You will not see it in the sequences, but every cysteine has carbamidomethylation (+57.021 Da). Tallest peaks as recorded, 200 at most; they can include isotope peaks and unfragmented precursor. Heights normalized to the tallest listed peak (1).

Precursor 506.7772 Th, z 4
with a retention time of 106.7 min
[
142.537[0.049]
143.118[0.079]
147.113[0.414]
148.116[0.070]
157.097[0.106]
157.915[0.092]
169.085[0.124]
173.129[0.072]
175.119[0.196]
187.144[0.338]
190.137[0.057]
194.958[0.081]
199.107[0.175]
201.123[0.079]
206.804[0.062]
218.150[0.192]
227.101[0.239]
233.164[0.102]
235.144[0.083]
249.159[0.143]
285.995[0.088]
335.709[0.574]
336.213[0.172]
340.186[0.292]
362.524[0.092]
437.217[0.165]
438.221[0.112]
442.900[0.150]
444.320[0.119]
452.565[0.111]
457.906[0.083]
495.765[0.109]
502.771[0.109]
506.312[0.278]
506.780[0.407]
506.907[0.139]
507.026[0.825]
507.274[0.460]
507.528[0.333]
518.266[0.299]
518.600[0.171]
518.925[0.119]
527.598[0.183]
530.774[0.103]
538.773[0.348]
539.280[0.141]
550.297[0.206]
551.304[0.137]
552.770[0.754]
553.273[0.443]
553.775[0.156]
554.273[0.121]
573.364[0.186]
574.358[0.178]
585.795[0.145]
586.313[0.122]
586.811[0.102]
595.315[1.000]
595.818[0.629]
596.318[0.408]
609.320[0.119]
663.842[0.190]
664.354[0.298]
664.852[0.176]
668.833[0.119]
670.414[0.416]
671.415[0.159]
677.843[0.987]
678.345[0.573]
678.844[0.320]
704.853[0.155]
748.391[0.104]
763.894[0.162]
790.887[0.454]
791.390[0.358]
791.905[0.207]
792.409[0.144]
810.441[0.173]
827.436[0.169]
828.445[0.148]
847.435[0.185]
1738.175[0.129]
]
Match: unidentified

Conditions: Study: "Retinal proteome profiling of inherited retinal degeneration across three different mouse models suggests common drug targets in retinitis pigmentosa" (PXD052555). Species of origin: Mus musculus. Recorded for this sample: material: retina; genotype: wild type; health: healthy; time: postnatal day 38; setting: dark rearing to postnatal day 28, then cyclic light rearing for 9 days; sex: female. Digest: trypsin. Mass spectrometer Q Exactive, fragmentation HCD.